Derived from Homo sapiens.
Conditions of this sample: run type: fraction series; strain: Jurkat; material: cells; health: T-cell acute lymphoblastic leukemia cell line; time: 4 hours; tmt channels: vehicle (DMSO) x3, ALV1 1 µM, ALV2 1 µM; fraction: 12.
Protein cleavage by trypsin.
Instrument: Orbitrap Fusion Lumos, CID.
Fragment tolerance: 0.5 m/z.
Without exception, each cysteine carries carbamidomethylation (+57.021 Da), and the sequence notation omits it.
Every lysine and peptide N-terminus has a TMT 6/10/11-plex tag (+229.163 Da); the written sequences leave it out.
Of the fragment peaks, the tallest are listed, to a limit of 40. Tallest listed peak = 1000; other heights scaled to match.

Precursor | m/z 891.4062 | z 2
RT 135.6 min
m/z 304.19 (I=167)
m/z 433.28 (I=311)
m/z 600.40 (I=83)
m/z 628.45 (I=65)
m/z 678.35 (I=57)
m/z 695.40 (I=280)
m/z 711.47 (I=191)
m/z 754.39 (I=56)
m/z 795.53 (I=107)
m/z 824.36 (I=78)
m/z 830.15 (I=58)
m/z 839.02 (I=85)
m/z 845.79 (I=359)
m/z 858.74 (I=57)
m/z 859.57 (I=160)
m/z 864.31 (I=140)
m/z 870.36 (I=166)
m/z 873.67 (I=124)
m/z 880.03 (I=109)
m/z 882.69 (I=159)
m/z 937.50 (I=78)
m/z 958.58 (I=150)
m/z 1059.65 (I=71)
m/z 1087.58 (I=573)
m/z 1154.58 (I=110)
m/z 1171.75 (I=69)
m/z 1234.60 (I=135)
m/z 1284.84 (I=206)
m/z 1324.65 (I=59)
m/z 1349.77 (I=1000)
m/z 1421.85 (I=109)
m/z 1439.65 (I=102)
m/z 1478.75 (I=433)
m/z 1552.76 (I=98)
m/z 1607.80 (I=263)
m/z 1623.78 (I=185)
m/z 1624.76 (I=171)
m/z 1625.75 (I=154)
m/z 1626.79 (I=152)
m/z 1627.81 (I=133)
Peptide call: LD(-18.01)GMGCLEFDEER
Match probability: 0.70
Neutral mass: 1780.798 Da
Assignments:
  304.19 y2+
  433.28 y3+
  600.40 a4+
  628.45 b4+
  678.35 y5-NH3+
  695.40 y5+
  711.47 y12-H2O++
  824.36 y6+
  882.69 precursor-H2O++
  937.50 y7+
  958.58 b7+
  1059.65 a8+
  1087.58 b8+
  1154.58 y9+
  1234.60 b9+
  1324.65 y11-H2O+
  1349.77 b10+
  1439.65 y12+
  1478.75 b11+
  1607.80 b12+